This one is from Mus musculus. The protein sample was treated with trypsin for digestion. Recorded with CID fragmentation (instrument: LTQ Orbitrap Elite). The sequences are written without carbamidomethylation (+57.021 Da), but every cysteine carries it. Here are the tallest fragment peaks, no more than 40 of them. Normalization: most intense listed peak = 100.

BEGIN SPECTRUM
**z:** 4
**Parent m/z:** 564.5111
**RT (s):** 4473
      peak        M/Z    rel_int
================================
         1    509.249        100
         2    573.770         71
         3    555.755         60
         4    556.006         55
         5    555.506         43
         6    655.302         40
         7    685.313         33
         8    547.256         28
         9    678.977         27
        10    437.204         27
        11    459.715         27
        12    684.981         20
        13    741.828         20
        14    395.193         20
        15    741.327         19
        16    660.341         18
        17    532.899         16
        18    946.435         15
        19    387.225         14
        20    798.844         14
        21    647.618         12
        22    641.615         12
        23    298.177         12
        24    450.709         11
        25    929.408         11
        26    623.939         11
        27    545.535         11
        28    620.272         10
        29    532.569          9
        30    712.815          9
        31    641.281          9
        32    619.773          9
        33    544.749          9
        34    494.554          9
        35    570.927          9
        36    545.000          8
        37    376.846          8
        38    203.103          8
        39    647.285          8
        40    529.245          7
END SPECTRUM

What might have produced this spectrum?
1. TTLACLNGDYEVEPGHGHER (99%)

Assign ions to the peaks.
b2+ 203.103
b3-H2O+ 298.177
b4+ 387.225
y7++ 395.193
y11+++ 437.204
y8-H2O++ 450.709
y8++ 459.715
y13+++ 494.554
y9++ 509.249
b5-H2O+ 529.245
y14+++ 532.569
y14+++ isotope 532.899
b5+ 547.256
y10++ 573.770
y17+++ 647.285
y17+++ isotope 647.618
y11++ 655.302
b6+ 660.341
y18+++ 684.981
y18+++ isotope 685.313
y12++ 712.815
y13++ 741.327
y13++ isotope 741.828
b9-NH3+ 929.408
b9+ 946.435